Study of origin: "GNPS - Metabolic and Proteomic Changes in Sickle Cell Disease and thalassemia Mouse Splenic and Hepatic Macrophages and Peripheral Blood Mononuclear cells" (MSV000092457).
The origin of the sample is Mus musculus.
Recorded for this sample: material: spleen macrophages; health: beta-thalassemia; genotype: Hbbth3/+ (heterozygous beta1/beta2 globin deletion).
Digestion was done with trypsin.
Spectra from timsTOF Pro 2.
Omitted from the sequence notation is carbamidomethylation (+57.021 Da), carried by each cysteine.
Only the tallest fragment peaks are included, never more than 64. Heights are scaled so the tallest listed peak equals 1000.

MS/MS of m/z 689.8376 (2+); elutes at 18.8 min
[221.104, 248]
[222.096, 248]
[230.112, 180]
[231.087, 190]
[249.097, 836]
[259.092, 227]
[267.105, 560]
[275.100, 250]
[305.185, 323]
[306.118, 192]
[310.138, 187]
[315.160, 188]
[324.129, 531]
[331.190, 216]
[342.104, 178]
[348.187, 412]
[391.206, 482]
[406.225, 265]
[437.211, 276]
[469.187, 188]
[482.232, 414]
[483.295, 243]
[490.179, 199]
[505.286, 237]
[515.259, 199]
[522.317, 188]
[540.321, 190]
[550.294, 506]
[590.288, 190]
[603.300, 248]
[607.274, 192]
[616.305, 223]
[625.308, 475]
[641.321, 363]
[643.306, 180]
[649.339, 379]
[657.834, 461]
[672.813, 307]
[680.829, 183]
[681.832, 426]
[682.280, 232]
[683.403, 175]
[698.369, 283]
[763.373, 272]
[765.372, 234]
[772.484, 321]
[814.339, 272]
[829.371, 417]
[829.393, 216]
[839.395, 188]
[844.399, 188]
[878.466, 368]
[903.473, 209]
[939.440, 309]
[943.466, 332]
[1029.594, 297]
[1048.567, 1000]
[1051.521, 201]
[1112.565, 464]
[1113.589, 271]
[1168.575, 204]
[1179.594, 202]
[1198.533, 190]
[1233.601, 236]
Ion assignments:
305.19: y3 +SAK
406.23: y4 +T
829.37: y7 +FM[Oxidation]E
1112.57: y10 +GLI
625.31: y11 2+ +H
267.11: b2 +EH
324.13: b3 +G
437.21: b4 +L
550.29: b5 +I
844.40: b7 +FM[Oxidation]
765.37: y7-CH4SO
1048.57: y10-CH4SO
616.31: y11-H2O 2+
249.10: b2-H2O
306.12: b3-H2O
657.83: parent-CH4SO 2+
680.83: parent-H2O 2+
Candidate: EHGLIFM[Oxidation]ETSAK
Match probability: 99%
PTMs: oxidation on M7
Elemental formula: C60H95N15O20S
Precursor mass error: +0.6 ppm
Explained intensity: 37%
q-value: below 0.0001
Precursor neutral mass: 1377.661 Da